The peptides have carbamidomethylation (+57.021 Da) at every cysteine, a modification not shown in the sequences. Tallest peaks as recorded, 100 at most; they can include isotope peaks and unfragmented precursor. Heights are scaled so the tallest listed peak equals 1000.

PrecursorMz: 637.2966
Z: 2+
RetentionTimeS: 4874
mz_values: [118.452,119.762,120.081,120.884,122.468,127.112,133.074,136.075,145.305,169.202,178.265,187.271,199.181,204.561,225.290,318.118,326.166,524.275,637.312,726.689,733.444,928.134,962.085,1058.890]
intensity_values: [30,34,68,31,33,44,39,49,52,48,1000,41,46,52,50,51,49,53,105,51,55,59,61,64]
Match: FCKNAEEFTK
Probability: 60%
Runners-up: something else (prob. 40%)
Precursor neutral mass: 1272.579 Da
Peak assignments: 120.08: imm F | 524.28: y4

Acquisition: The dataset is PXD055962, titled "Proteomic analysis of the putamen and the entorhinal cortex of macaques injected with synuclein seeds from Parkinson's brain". Digestion: trypsin. These are HCD spectra acquired on Orbitrap Fusion Lumos.